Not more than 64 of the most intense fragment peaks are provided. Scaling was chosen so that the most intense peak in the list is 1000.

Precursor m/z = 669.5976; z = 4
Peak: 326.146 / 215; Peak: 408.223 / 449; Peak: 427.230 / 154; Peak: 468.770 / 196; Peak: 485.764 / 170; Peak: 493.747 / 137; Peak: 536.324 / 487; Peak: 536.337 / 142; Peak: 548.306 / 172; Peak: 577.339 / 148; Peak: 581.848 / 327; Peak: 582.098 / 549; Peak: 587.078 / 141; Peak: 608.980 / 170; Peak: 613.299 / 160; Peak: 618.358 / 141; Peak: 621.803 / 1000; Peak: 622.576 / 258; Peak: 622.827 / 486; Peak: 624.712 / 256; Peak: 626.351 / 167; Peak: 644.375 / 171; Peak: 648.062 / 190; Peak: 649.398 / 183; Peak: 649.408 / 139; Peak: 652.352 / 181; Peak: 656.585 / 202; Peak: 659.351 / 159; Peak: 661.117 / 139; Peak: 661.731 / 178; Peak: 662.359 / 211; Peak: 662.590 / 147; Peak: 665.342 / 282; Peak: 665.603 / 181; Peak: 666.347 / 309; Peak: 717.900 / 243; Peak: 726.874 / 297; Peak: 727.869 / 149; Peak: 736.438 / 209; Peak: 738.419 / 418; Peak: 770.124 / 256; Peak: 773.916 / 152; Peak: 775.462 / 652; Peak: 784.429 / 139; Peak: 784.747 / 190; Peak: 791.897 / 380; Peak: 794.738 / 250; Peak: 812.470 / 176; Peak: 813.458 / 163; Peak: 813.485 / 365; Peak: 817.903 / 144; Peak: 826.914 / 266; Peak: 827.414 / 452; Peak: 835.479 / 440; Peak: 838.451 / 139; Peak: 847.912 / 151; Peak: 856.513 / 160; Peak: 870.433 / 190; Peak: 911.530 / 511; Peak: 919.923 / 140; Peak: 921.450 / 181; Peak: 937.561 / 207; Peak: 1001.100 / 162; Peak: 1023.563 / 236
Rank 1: STHNKQRFDQPLEASTWLKNFK (90%)
Modifications: none
Chemical formula: C120H183N35O35
Mass error: -0.1 ppm
Explained intensity: 37%
Protein match: Small ribosomal subunit protein mS29 (Dap3, Q9ER88)
Species: Mus musculus
Fragment assignments:
326.146  b3
408.223  y3
468.770  y7++
536.324  y4
613.299  b10-NH3++
621.803  b10++
622.576  y20++++
622.827  y20++++ isotope
649.408  y5
665.342  precursor-NH3++++
726.874  b12++
794.738  b20+++
817.903  b14-H2O++
826.914  b14++
827.414  b14++ isotope
835.479  y6
870.433  b15++
1023.563  y8

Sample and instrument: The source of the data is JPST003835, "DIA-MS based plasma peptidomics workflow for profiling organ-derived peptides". The sample was obtained from Mus musculus. The sample: material: liver; extract: endogenous peptide extract. The peptides were analyzed without enzymatic digestion. For these measurements the instrument was timsTOF HT.